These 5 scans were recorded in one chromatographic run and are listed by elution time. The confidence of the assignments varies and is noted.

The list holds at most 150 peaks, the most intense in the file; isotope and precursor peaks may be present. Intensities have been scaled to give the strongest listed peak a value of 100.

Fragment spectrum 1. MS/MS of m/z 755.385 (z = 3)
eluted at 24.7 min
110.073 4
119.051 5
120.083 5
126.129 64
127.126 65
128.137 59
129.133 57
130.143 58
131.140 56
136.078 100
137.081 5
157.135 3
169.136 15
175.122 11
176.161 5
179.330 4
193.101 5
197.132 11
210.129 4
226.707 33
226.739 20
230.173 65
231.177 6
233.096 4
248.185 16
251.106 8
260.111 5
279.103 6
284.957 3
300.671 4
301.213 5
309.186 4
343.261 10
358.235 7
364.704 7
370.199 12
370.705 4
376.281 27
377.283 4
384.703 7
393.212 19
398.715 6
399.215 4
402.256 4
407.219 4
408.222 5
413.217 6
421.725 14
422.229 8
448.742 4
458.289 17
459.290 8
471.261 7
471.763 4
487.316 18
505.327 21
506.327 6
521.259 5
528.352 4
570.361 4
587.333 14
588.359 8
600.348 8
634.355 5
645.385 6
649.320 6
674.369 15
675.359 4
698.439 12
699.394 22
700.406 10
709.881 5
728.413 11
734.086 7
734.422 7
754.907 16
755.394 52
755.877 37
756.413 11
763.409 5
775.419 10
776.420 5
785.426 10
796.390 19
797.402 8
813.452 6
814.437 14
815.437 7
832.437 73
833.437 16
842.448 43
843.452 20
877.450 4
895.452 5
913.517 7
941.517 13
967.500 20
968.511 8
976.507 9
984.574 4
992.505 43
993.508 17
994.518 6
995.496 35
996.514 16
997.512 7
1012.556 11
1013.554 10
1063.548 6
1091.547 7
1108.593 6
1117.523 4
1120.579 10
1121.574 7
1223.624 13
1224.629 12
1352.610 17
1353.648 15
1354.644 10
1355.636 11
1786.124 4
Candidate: (tmt)-QQNQGGVAMGAPVFQGGMTR with an M+1 precursor - 90%
Annotated peaks:
F immonium: 120.083
tag reporter: 126.129
tag reporter: 127.126
tag reporter: 128.137
tag reporter: 129.133
tag reporter: 130.143
tag reporter: 131.140
y1: 175.122
cleaved tag: 230.173
cleaved tag M+1: 231.177
int. AMG: 260.111
b1: 358.235
y3: 407.219
y5: 521.259
b3: 600.348
y6: 649.320
a4: 700.406
b4: 728.413
b5: 785.426
y7: 796.390
y7 M+1: 797.402
b6: 842.448
b6 M+1: 843.452
y8-H2O: 877.450
y8: 895.452
a7: 913.517
b7: 941.517
a8: 984.574
y9: 992.505
y9 M+1: 993.508
y9 M+2: 994.518
b8: 1012.556
b8 M+1: 1013.554
y10: 1063.548
y11: 1120.579
y11 M+1: 1121.574

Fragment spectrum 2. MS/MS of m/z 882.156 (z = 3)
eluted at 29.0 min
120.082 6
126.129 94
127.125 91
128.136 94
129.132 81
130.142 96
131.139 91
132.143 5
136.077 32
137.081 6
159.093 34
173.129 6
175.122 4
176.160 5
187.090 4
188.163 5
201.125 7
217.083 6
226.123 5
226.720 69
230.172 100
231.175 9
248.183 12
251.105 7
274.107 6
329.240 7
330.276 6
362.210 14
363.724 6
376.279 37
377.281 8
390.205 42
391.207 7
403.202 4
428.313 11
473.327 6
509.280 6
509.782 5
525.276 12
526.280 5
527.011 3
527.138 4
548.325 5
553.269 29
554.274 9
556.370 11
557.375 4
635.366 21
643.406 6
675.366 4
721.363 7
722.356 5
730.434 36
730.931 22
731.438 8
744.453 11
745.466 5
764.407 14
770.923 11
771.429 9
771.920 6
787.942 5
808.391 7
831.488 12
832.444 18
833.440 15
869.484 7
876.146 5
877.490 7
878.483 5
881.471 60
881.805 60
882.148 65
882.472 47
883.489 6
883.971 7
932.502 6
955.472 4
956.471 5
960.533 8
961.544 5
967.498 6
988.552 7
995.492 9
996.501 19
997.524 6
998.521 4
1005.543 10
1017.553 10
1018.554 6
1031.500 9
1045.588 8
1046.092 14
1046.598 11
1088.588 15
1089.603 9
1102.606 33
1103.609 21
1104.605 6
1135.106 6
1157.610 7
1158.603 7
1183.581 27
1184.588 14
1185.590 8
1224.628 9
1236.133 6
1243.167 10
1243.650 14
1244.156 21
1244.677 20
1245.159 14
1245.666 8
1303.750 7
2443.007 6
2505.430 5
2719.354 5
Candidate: (tmt)-C(cam)YPASFIDK(tmt)PQLESGDK(tmt) with an M+2 precursor - 99%
Annotated peaks:
F immonium: 120.082
tag reporter: 126.129
tag reporter: 127.125
tag reporter: 128.136
tag reporter: 129.132
tag reporter: 130.142
tag reporter: 131.139
tag reporter M+1: 132.143
Y immonium: 136.077
Y immonium M+1: 137.081
cleaved tag: 230.172
cleaved tag M+1: 231.175
int. ESG: 274.107
a1: 362.210
y1: 376.279
y1 M+1: 377.281
b1: 390.205
b1 M+1: 391.207
int. PASF: 403.202
a2: 525.276
a2 M+1: 526.280
y3: 548.325
b2: 553.269
b2 M+1: 554.274
y4: 635.366
b4: 721.363
b4 M+1: 722.356
y9 2+: 730.434
y9 2+ M+1: 730.931
y9 2+ M+2: 731.438
y5: 764.407
b9 2+: 770.923
b9 2+ M+1: 771.429
b9 2+ M+2: 771.920
y10 2+: 787.942
b5: 808.391
y6: 877.490
y6 M+1: 878.483
precursor 3+: 881.471
precursor 3+ M+1: 881.805
precursor 3+ M+2: 882.148
precursor 3+ M+3: 882.472
b6: 955.472
b6 M+1: 956.471
y7: 1005.543
y15 2+: 1045.588
y15 2+ M+1: 1046.092
y15 2+ M+2: 1046.598
y8: 1102.606
y8 M+1: 1103.609
y8 M+2: 1104.605
b8: 1183.581
b8 M+1: 1184.588
b8 M+2: 1185.590

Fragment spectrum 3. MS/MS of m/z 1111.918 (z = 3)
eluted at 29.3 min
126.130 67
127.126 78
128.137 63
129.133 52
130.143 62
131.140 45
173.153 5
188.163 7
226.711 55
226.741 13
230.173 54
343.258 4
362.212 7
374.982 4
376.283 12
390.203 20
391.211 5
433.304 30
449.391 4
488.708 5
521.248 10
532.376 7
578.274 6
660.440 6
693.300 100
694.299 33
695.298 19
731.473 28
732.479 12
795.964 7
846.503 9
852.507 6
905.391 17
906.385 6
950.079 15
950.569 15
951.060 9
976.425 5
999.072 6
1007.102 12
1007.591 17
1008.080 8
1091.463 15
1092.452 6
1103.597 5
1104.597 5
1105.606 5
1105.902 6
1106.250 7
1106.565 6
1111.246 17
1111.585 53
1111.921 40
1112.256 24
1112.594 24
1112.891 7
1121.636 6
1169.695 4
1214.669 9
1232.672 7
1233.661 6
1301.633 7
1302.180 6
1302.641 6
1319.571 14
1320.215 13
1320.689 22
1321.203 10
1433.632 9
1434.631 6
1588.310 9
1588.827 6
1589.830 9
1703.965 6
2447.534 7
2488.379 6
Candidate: (tmt)-C(cam)MGDPDADLDNPVLK(tmt)EEQDAQVGK(tmt) with an M+2 precursor - 70%; (tmt)-C(cam)MGDPDADLDN(deam)PVLK(tmt)EEQDAQVGK(tmt) with an M+1 precursor - 20%; (tmt)-C(cam)MGDPDADLDNPVLK(tmt)EEQ(deam)DAQVGK(tmt) with an M+1 precursor - 10%
Annotated peaks, assuming the first:
tag reporter: 126.130
tag reporter: 127.126
tag reporter: 128.137
tag reporter: 129.133
tag reporter: 130.143
tag reporter: 131.140
cleaved tag: 230.173
a1: 362.212
y1: 376.283
b1: 390.203
b1 M+1: 391.211
y2: 433.304
b2: 521.248
y3: 532.376
b3: 578.274
y4: 660.440
b4: 693.300
b4 M+1: 694.299
b4 M+2: 695.298
y5: 731.473
y5 M+1: 732.479
y6: 846.503
b6: 905.391
b6 M+1: 906.385
y13 2+: 950.079
y13 2+ M+1: 950.569
y13 2+ M+2: 951.060
b7: 976.425
y14 2+: 1007.102
y14 2+ M+1: 1007.591
y14 2+ M+2: 1008.080
b8: 1091.463
b8 M+1: 1092.452
y8: 1103.597
y8 M+1: 1104.597
y8 M+2: 1105.606
b16-NH3 2+: 1106.565
precursor 3+: 1111.246
precursor 3+ M+1: 1111.585
precursor 3+ M+2: 1111.921
precursor 3+ M+3: 1112.256
y17-H2O 2+: 1169.695
y9-H2O: 1214.669
y9: 1232.672
y9 M+1: 1233.661
b10: 1319.571
y20 2+: 1320.215
b11: 1433.632
b11 M+1: 1434.631

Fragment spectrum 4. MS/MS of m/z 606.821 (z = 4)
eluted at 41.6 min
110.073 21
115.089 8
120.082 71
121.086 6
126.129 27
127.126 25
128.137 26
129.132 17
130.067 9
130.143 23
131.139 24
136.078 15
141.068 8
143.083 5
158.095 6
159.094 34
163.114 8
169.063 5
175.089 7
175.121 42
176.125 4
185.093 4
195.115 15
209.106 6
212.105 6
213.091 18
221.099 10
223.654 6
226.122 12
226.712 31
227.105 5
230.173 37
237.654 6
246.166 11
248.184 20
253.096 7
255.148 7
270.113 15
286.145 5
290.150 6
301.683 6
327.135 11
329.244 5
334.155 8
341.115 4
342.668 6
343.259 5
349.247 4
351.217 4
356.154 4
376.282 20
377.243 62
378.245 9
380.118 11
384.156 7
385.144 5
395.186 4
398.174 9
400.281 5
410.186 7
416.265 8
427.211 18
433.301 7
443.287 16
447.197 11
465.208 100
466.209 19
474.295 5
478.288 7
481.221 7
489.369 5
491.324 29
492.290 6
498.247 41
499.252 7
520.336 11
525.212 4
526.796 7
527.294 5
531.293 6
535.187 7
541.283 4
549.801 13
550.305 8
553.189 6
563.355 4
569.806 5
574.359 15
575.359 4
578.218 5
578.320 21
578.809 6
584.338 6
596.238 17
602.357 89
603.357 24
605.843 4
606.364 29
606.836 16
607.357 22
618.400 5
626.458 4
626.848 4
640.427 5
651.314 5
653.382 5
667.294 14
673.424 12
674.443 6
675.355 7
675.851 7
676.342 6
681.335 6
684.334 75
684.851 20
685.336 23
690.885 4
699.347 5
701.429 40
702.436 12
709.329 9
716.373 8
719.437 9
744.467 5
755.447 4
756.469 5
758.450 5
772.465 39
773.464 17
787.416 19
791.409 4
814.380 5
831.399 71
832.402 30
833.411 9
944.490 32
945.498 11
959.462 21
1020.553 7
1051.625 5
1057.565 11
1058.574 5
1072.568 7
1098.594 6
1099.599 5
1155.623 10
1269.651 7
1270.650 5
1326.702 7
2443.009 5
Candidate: (tmt)-FPQVAAT(-h2o)GDGPDIIFWAHDR - 75%; (tmt)-FPQVAATGD(-h2o)GPDIIFWAHDR - 10%; anything else - 15%
Annotated peaks, assuming the first:
H immonium: 110.073
int. AA-CO: 115.089
F immonium: 120.082
F immonium M+1: 121.086
tag reporter: 126.129
tag reporter: 127.126
tag reporter: 128.137
tag reporter: 129.132
tag reporter: 130.143
tag reporter: 131.139
int. T(-h2o)G: 141.068
int. AA: 143.083
y1-NH3: 158.095
W immonium: 159.094
y1: 175.121
y1 M+1: 176.125
int. PD-CO: 185.093
int. AH: 209.106
int. AT(-h2o)G: 212.105
int. PD: 213.091
int. PQ: 226.122
cleaved tag: 230.173
int. HD: 253.096
int. DGP: 270.113
y2: 290.150
int. AT(-h2o)GD: 327.135
y5-NH3 2+: 334.155
y5 2+: 342.668
a1: 349.247
b1: 377.243
b1 M+1: 378.245
int. DGPD: 385.144
int. WAH: 395.186
y3-NH3: 410.186
y3: 427.211
b2: 474.295
y4: 498.247
y4 M+1: 499.252
int. PQVAAT(-h2o): 550.305
a3: 574.359
a3 M+1: 575.359
b3-H2O: 584.338
b3: 602.357
b3 M+1: 603.357
y5-NH3: 667.294
a4: 673.424
y5: 684.334
y5 M+1: 685.336
b4: 701.429
b4 M+1: 702.436
a5: 744.467
b5-NH3: 755.447
b5: 772.465
b5 M+1: 773.464
y6-NH3: 814.380
y6: 831.399
y6 M+1: 832.402
y6 M+2: 833.411
y7: 944.490
y7 M+1: 945.498
y8: 1057.565
y8 M+1: 1058.574
b9: 1098.594
b9 M+1: 1099.599
b10: 1155.623
y10: 1269.651
y10 M+1: 1270.650

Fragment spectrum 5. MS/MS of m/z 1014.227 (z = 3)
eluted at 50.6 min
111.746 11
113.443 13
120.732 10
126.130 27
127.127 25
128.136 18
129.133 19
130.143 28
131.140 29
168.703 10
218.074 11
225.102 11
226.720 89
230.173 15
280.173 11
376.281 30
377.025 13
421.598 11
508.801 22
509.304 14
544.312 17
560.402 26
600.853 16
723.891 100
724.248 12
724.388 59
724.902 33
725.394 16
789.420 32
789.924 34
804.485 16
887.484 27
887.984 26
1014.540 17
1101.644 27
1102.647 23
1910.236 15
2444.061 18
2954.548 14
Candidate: (tmt)-AQDK(tmt)DALMDMLTFPTVEDAIK(tmt) with an M+1 precursor - 90%
Annotated peaks:
tag reporter: 126.130
tag reporter: 127.127
tag reporter: 128.136
tag reporter: 129.133
tag reporter: 130.143
tag reporter: 131.140
cleaved tag: 230.173
y1: 376.281
b5 2+: 508.801
b5 2+ M+1: 509.304
b3: 544.312
y3: 560.402
b7 2+: 600.853
b9 2+: 723.891
b9 2+ M+1: 724.388
b9 2+ M+2: 724.902
b9 2+ M+3: 725.394
b10 2+: 789.420
b10 2+ M+1: 789.924
y5: 804.485
b12-H2O 2+: 887.484
b12-H2O 2+ M+1: 887.984
y8: 1101.644
y8 M+1: 1102.647

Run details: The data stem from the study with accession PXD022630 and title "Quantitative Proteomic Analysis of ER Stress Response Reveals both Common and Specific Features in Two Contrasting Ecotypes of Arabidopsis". Sample origin: Arabidopsis thaliana. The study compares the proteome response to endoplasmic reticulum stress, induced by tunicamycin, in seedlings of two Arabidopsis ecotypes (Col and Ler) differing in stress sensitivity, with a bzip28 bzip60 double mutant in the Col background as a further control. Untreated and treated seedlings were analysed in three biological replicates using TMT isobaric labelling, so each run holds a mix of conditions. Conditions of this sample: material: whole seedlings. The enzyme used for digestion was trypsin. Mass spectrometer Q Exactive, fragmentation HCD.